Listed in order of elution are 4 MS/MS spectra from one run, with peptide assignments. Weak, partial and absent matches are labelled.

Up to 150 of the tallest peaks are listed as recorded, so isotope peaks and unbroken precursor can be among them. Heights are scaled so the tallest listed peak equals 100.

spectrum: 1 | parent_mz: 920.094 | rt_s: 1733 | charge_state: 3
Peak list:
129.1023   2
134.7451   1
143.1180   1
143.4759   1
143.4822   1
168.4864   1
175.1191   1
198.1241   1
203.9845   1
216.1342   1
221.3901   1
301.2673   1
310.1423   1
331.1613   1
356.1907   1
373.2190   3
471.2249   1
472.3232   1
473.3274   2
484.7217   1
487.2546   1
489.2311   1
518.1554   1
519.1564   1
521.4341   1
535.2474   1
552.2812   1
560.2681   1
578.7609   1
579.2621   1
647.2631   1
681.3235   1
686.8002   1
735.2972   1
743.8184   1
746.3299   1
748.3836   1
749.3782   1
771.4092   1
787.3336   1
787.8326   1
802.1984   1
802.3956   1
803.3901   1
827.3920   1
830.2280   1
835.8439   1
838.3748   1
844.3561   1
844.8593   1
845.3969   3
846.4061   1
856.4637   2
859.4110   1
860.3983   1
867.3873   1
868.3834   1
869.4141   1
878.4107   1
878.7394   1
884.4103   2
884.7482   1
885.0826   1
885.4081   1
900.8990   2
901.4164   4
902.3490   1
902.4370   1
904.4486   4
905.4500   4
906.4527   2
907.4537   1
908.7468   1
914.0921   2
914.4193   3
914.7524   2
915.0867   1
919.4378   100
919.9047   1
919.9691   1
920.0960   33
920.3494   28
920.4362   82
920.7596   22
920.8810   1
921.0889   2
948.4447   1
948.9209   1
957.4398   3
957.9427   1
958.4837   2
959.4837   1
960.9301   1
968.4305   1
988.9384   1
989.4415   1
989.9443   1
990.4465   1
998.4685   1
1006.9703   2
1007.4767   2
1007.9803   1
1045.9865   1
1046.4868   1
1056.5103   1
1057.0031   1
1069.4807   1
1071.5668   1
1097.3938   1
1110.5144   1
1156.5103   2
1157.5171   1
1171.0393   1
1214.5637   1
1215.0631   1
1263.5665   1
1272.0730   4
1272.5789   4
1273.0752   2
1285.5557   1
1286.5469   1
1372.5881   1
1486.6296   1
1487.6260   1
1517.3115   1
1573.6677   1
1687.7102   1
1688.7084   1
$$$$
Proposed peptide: SKDSNDVVILNSNSESTTGEENKM(diox)K
Est. probability: 0.90
Not ruled out: none
Explained peaks:
m/z 310.1423: y2
m/z 552.2812: y4
m/z 681.3235: y5
m/z 867.3873: y7
m/z 968.4305: y8
m/z 484.7217: y8^2
m/z 1069.4807: y9
m/z 535.2474: y9^2
m/z 1156.5103: y10
m/z 578.7609: y10^2
m/z 1285.5557: y11
m/z 1372.5881: y12
m/z 686.8002: y12^2
m/z 1486.6296: y13
m/z 743.8184: y13^2
m/z 1573.6677: y14
m/z 787.3336: y14^2
m/z 1687.7102: y15
m/z 844.3561: y15^2
m/z 900.8990: y16^2
m/z 957.4398: y17^2
m/z 1006.9703: y18^2
m/z 1056.5103: y19^2
m/z 1171.0393: y21^2
m/z 1214.5637: y22^2
m/z 1272.0730: y23^2
m/z 216.1342: b2
m/z 331.1613: b3
m/z 647.2631: b6
m/z 746.3299: b7
m/z 845.3969: b8
m/z 958.4837: b9
m/z 1071.5668: b10
m/z 129.1023: y1-H2O
m/z 835.8439: y15-NH3^2
m/z 948.9209: y17-NH3^2
m/z 998.4685: y18-NH3^2
m/z 1263.5665: y23-NH3^2
m/z 198.1241: b2-H2O
m/z 827.3920: b8-H2O
m/z 914.0921: precursor-H2O^3
m/z 920.0960: precursor^3
m/z 579.2621: y10^2+i
m/z 787.8326: y14^2+i
m/z 844.8593: y15^2+i
m/z 846.4061: b8+i
m/z 868.3834: y7+i
m/z 914.4193: precursor-H2O^3+i
m/z 914.7524: precursor-H2O^3+2i
m/z 915.0867: precursor-H2O^3+3i
m/z 920.4362: precursor^3+i
m/z 957.9427: y17^2+i
m/z 959.4837: b9+i
m/z 1007.4767: y18^2+i
m/z 1007.9803: y18^2+2i
m/z 1057.0031: y19^2+i
m/z 1157.5171: y10+i
m/z 1215.0631: y22^2+i
m/z 1272.5789: y23^2+i
m/z 1273.0752: y23^2+2i
m/z 1487.6260: y13+i
m/z 1688.7084: y15+i

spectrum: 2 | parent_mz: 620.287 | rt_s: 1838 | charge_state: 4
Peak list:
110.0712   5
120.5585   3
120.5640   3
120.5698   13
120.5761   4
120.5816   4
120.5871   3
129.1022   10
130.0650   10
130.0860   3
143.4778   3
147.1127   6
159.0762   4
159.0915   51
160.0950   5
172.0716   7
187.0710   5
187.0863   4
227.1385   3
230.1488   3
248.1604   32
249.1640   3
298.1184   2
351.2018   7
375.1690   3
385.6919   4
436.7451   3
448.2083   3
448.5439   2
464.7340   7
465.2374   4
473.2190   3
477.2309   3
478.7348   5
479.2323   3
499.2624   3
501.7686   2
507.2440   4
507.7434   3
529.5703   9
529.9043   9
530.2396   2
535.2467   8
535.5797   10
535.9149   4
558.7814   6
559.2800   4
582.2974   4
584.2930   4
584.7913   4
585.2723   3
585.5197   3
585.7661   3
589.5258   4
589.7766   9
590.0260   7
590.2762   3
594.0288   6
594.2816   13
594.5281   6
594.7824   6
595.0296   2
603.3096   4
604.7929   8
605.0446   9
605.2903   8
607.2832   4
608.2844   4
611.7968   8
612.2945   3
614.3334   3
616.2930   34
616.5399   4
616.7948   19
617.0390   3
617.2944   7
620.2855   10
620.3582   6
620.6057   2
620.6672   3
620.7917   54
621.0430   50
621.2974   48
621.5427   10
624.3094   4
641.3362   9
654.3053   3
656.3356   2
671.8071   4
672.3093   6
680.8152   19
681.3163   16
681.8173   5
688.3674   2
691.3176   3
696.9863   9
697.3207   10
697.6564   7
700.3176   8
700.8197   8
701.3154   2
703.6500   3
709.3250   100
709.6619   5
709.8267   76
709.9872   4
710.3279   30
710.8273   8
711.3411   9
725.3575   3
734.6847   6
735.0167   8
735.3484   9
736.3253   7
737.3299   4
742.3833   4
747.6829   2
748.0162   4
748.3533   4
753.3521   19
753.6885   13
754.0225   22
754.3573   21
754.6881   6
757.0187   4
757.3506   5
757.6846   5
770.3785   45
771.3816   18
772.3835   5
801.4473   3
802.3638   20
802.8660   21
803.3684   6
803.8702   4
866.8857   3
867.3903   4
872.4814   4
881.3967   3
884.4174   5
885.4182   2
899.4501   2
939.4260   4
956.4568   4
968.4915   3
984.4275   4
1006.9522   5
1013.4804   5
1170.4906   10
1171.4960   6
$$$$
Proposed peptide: unassigned

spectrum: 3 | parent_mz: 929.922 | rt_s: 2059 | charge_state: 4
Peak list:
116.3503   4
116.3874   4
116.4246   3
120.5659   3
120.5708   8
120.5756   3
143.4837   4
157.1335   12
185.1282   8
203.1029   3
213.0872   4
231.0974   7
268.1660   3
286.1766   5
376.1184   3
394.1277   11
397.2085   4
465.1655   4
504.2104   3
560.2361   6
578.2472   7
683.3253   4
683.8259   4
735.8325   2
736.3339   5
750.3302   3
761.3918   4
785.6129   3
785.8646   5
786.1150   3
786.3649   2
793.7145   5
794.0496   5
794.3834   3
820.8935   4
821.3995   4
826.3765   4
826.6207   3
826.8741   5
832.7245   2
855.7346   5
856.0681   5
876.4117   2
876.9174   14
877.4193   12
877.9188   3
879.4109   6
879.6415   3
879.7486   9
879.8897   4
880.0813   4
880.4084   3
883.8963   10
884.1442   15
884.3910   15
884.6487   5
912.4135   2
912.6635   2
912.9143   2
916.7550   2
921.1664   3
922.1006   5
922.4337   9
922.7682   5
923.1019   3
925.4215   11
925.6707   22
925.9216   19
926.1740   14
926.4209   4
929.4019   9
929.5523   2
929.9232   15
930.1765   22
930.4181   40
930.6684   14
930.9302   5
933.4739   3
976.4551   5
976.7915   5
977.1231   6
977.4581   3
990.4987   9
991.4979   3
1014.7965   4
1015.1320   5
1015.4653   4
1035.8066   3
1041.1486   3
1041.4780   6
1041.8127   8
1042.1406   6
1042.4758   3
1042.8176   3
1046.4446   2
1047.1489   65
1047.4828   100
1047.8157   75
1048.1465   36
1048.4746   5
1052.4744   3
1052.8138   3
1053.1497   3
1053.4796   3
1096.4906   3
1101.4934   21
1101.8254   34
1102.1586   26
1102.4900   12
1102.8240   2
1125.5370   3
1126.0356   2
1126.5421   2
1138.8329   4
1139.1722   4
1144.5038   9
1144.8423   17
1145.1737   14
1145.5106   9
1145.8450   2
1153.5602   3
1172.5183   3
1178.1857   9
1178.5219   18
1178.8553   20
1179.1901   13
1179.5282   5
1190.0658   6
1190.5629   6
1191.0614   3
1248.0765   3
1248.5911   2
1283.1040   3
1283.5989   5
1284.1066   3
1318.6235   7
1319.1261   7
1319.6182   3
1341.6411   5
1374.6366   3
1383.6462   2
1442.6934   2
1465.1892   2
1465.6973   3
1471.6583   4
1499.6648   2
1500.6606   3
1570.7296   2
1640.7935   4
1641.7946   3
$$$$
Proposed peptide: ALTEM(diox)PDYQAADERPNNQPTTSTYGTANTENRK
Est. probability: 0.90
Not ruled out: none
Explained peaks:
m/z 761.3918: y6
m/z 933.4739: y8
m/z 990.4987: y9
m/z 1153.5602: y10
m/z 1341.6411: y12
m/z 1442.6934: y13
m/z 1640.7935: y15
m/z 820.8935: y15^2
m/z 1125.5370: y20^2
m/z 1190.0658: y21^2
m/z 793.7145: y21^3
m/z 1283.1040: y23^2
m/z 855.7346: y23^3
m/z 1318.6235: y24^2
m/z 879.4109: y24^3
m/z 922.1006: y25^3
m/z 976.4551: y26^3
m/z 1014.7965: y27^3
m/z 1047.1489: y28^3
m/z 1101.4934: y29^3
m/z 1144.5038: y30^3
m/z 1178.1857: y31^3
m/z 883.8963: y31^4
m/z 185.1282: b2
m/z 286.1766: b3
m/z 578.2472: b5
m/z 876.4117: y16-NH3^2
m/z 268.1660: b3-H2O
m/z 397.2085: b4-H2O
m/z 560.2361: b5-H2O
m/z 157.1335: a2
m/z 925.4215: precursor-H2O^4
m/z 925.6707: precursor-NH3^4
m/z 929.9232: precursor^4
m/z 203.1029: int TT
m/z 213.0872: int PD
m/z 231.0974: int TE
m/z 376.1184: int M(diox)PD
m/z 394.1277: int TEM(diox)
m/z 504.2104: int PDYQ
m/z 794.0496: y21^3+i
m/z 794.3834: y21^3+2i
m/z 821.3995: y15^2+i
m/z 856.0681: y23^3+i
m/z 879.7486: y24^3+i
m/z 880.0813: y24^3+2i
m/z 880.4084: y24^3+3i
m/z 884.1442: y31^4+i
m/z 884.3910: y31^4+2i
m/z 884.6487: y31^4+3i
m/z 922.4337: y25^3+i
m/z 922.7682: y25^3+2i
m/z 923.1019: y25^3+3i
m/z 925.9216: precursor-NH3^4+i
m/z 926.1740: precursor-NH3^4+2i
m/z 926.4209: precursor-NH3^4+3i
m/z 930.1765: precursor^4+i
m/z 976.7915: y26^3+i
m/z 977.1231: y26^3+2i
m/z 977.4581: y26^3+3i
m/z 991.4979: y9+i
m/z 1015.1320: y27^3+i
m/z 1015.4653: y27^3+2i
m/z 1047.4828: y28^3+i
m/z 1047.8157: y28^3+2i
m/z 1048.1465: y28^3+3i
m/z 1101.8254: y29^3+i
m/z 1102.1586: y29^3+2i
m/z 1102.4900: y29^3+3i
m/z 1126.0356: y20^2+i
m/z 1126.5421: y20^2+2i
m/z 1144.8423: y30^3+i
m/z 1145.1737: y30^3+2i
m/z 1145.5106: y30^3+3i
m/z 1178.5219: y31^3+i
m/z 1178.8553: y31^3+2i
m/z 1179.1901: y31^3+3i
m/z 1190.5629: y21^2+i
m/z 1191.0614: y21^2+2i
m/z 1283.5989: y23^2+i
m/z 1284.1066: y23^2+2i
m/z 1319.1261: y24^2+i
m/z 1319.6182: y24^2+2i
m/z 1641.7946: y15+i

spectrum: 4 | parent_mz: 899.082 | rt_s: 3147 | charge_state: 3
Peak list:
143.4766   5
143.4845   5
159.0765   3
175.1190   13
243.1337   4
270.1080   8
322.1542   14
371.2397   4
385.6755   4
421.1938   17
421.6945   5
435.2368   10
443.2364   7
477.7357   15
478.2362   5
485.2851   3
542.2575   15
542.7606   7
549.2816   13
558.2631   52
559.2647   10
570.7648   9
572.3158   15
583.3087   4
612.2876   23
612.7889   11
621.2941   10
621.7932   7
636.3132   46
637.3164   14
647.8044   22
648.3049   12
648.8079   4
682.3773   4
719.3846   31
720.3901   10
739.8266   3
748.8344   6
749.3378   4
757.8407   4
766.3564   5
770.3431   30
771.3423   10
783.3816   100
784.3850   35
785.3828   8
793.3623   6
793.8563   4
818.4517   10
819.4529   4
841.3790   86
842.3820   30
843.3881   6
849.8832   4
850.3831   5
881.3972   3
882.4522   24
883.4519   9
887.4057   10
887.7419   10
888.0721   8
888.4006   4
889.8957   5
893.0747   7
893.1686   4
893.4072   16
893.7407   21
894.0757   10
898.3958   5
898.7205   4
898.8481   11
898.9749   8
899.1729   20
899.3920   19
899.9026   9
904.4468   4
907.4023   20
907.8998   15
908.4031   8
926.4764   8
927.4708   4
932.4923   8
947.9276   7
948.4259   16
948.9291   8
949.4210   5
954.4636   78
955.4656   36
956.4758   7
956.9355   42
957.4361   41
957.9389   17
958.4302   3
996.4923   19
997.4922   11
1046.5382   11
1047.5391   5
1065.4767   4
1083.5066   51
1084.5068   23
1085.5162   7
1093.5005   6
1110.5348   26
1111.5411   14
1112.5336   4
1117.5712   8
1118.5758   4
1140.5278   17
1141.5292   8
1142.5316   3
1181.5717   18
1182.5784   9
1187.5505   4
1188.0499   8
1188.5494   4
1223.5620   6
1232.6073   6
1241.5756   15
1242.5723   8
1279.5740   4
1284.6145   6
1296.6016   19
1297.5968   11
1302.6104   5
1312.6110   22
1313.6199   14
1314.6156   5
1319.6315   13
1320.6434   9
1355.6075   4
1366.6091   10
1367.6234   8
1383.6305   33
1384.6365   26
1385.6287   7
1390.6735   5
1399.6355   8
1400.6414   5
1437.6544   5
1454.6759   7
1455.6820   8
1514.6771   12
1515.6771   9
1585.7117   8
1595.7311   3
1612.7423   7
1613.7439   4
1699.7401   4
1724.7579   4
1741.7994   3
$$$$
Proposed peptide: (cam)-RTQDPDAIEGTASDANNVFSNLM(ox)R
Est. probability: 0.20
Not ruled out: RTQD(cam)PDAIEGTASDANNVFSNLM(ox)R (prob. 0.10)
The doubt is over which residue is modified.
Explained peaks (best match):
m/z 175.1190: y1
m/z 322.1542: y2
m/z 435.2368: y3
m/z 549.2816: y4
m/z 636.3132: y5
m/z 783.3816: y6
m/z 882.4522: y7
m/z 996.4923: y8
m/z 1110.5348: y9
m/z 1181.5717: y10
m/z 1296.6016: y11
m/z 1383.6305: y12
m/z 1454.6759: y13
m/z 1612.7423: y15
m/z 443.2364: b3
m/z 558.2631: b4
m/z 770.3431: b6
m/z 385.6755: b6^2
m/z 841.3790: b7
m/z 421.1938: b7^2
m/z 954.4636: b8
m/z 477.7357: b8^2
m/z 1083.5066: b9
m/z 542.2575: b9^2
m/z 1140.5278: b10
m/z 570.7648: b10^2
m/z 1241.5756: b11
m/z 621.2941: b11^2
m/z 1312.6110: b12
m/z 1399.6355: b13
m/z 1514.6771: b14
m/z 757.8407: b14^2
m/z 1585.7117: b15
m/z 793.3623: b15^2
m/z 1699.7401: b16
m/z 850.3831: b16^2
m/z 907.4023: b17^2
m/z 956.9355: b18^2
m/z 1187.5505: b22^2
m/z 371.2397: y3-CH4SO
m/z 485.2851: y4-CH4SO
m/z 572.3158: y5-CH4SO
m/z 719.3846: y6-CH4SO
m/z 766.3564: y6-NH3
m/z 818.4517: y7-CH4SO
m/z 932.4923: y8-CH4SO
m/z 1046.5382: y9-CH4SO
m/z 1093.5005: y9-NH3
m/z 1117.5712: y10-CH4SO
m/z 1232.6073: y11-CH4SO
m/z 1279.5740: y11-NH3
m/z 1319.6315: y12-CH4SO
m/z 1366.6091: y12-NH3
m/z 1390.6735: y13-CH4SO
m/z 1437.6544: y13-NH3
m/z 1724.7579: y16-NH3
m/z 1223.5620: b11-H2O
m/z 612.2876: b11-H2O^2
m/z 647.8044: b12-H2O^2
m/z 748.8344: b14-H2O^2
m/z 947.9276: b18-H2O^2
m/z 948.4259: b18-NH3^2
m/z 1112.5336: a10
m/z 1284.6145: a12
m/z 893.0747: precursor-H2O^3
m/z 893.4072: precursor-NH3^3
m/z 159.0765: int GT
m/z 243.1337: int IE
m/z 421.6945: b7^2+i
m/z 478.2362: b8^2+i
m/z 542.7606: b9^2+i
m/z 559.2647: b4+i
m/z 612.7889: b11-H2O^2+i
m/z 621.7932: b11^2+i
m/z 637.3164: y5+i
m/z 648.3049: b12-H2O^2+i
m/z 648.8079: b12-H2O^2+2i
m/z 720.3901: y6-CH4SO+i
m/z 749.3378: b14-H2O^2+i
m/z 771.3423: b6+i
m/z 784.3850: y6+i
m/z 785.3828: y6+2i
m/z 819.4529: y7-CH4SO+i
m/z 842.3820: b7+i
m/z 843.3881: b7+2i
m/z 883.4519: y7+i
m/z 893.7407: precursor-NH3^3+i
m/z 894.0757: precursor-NH3^3+2i
m/z 907.8998: b17^2+i
m/z 908.4031: b17^2+2i
m/z 948.9291: b18-NH3^2+i
m/z 955.4656: b8+i
m/z 956.4758: b8+2i
m/z 957.4361: b18^2+i
m/z 957.9389: b18^2+2i
m/z 997.4922: y8+i
m/z 1047.5391: y9-CH4SO+i
m/z 1084.5068: b9+i
m/z 1085.5162: b9+2i
m/z 1111.5411: y9+i
m/z 1118.5758: y10-CH4SO+i
m/z 1141.5292: b10+i
m/z 1142.5316: b10+2i
m/z 1182.5784: y10+i
m/z 1188.0499: b22^2+i
m/z 1188.5494: b22^2+2i
m/z 1242.5723: b11+i
m/z 1297.5968: y11+i
m/z 1313.6199: b12+i
m/z 1314.6156: b12+2i
m/z 1320.6434: y12-CH4SO+i
m/z 1367.6234: y12-NH3+i
m/z 1384.6365: y12+i
m/z 1385.6287: y12+2i
m/z 1400.6414: b13+i
m/z 1455.6820: y13+i
m/z 1515.6771: b14+i
m/z 1613.7439: y15+i

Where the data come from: Species sampled: Caenorhabditis elegans. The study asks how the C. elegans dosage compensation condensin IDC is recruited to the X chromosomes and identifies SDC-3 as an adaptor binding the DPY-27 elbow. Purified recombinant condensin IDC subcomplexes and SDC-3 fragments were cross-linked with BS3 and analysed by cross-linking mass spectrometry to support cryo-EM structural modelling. Cleaved with trypsin. Acquisition instrument: Orbitrap Ascend.